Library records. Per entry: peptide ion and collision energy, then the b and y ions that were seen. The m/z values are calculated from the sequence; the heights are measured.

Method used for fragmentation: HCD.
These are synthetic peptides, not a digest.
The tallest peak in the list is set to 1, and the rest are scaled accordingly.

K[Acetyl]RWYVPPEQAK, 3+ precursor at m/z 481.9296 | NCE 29
147.113;0.020 "y1"
286.656;0.030 "y5++"
327.214;0.030 "b2"
335.182;0.610 "y6++"
338.682;0.030 "b4++"
346.208;0.040 "y3"
388.216;0.020 "b5++"
475.251;0.030 "y4"
513.293;0.090 "b3"
572.304;0.470 "y5"
669.357;1.000 "y6"
676.357;0.810 "b4"
768.425;0.020 "y7"
775.425;0.380 "b5"

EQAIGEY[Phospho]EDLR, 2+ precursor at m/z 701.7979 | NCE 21
175.119;0.040 "y1"
258.108;0.110 "b2"
288.203;0.080 "y2"
329.146;0.150 "b3"
442.230;0.110 "b4"
532.273;0.020 "y4"
537.729;0.150 "y8++"
573.247;0.120 "y9++"
628.294;0.020 "b6"
637.277;0.030 "y10++"
775.302;0.130 "y5"
904.345;0.060 "y6"
961.366;1.000 "y7"
1074.450;0.160 "y8"
1115.393;0.020 "b9"
1145.487;0.170 "y9"

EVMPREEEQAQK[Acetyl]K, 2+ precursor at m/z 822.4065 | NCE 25
147.113;0.160 "y1"
229.118;0.100 "b2"
317.218;0.720 "y2"
445.277;0.140 "y3"
516.314;0.140 "y4"
642.831;0.330 "y10++"
749.354;0.870 "b12++"
757.885;0.640 "y12++"
1000.440;0.170 "b8"
1199.536;0.560 "b10"
1284.654;0.120 "y10"
1327.595;1.000 "b11"
1497.700;0.170 "b12"

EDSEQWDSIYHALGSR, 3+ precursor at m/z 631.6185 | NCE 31
175.119;0.160 "y1"
245.077;0.210 "b2"
319.172;0.270 "y3"
320.680;0.320 "y6++"
402.212;0.290 "y7++"
432.257;0.300 "y4"
458.754;0.070 "y8++"
502.270;0.490 "y9++"
503.294;0.630 "y5"
559.783;0.760 "y10++"
640.353;0.800 "y6"
652.823;1.000 "y11++"
716.852;0.220 "y12++"
781.373;0.170 "y13++"
803.416;0.870 "y7"
824.889;0.190 "y14++"
916.500;0.080 "y8"
1003.532;0.230 "y9"
1118.559;0.300 "y10"

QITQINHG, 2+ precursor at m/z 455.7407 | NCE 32
213.098;0.967 "y2"
242.150;0.152 "b2"
327.141;0.707 "y3"
335.169;0.087 "y6++"
343.198;0.174 "b3"
440.225;0.728 "y4"
568.284;0.185 "y5"
669.331;1.000 "y6"
782.416;0.054 "y7"

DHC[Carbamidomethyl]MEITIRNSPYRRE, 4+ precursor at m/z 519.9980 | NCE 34
148.060;0.370 "y1"
253.093;0.470 "b2"
304.162;0.010 "y2"
404.209;0.020 "y6++"
413.124;0.060 "b3"
461.230;0.010 "y7++"
468.928;0.160 "y11+++"
511.943;0.040 "y12+++"
544.164;0.020 "b4"
555.623;0.290 "y13+++"
608.966;1.000 "y14+++"
646.347;0.030 "y10++"
673.207;0.040 "b5"
702.889;0.030 "y11++"
767.410;0.050 "y12++"

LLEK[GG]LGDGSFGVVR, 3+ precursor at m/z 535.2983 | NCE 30
175.119;0.250 "y1"
227.175;0.390 "b2"
274.187;0.160 "y2"
289.176;0.140 "y5++"
356.224;0.170 "b5++"
373.256;0.110 "y3"
430.277;1.000 "y4"
442.248;0.050 "b7++"
577.346;0.560 "y5"
598.356;0.080 "b4"
624.838;0.310 "y11++"
664.378;0.210 "y6"
689.360;0.240 "y12++"
711.440;0.060 "b5"
721.399;0.350 "y7"
745.902;0.180 "y13++"
836.426;0.180 "y8"
893.448;0.600 "y9"
1006.532;0.450 "y10"
1027.542;0.090 "b9"

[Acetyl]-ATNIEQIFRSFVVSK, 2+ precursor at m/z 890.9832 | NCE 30
147.113;0.490 "y1"
215.103;0.130 "b2"
234.145;1.000 "y2"
329.146;0.680 "b3"
333.213;0.650 "y3"
432.282;0.250 "y4"
442.230;0.470 "b4"
558.296;0.220 "b9++"
571.272;0.200 "b5"
605.851;0.130 "y10++"
666.382;0.110 "y6"
699.331;0.080 "b6"
726.914;0.150 "y12++"
774.414;0.100 "b13++"
783.936;0.200 "y13++"
812.415;0.140 "b7"
822.483;0.140 "y7"
834.459;0.230 "y14++"
969.552;0.280 "y8"
1082.636;0.190 "y9"
1115.584;0.230 "b9"
1202.616;0.280 "b10"
1210.694;0.240 "y10"
1339.737;0.470 "y11"
1349.685;0.320 "b11"
1448.753;0.500 "b12"
1452.821;0.120 "y12"
1547.822;0.400 "b13"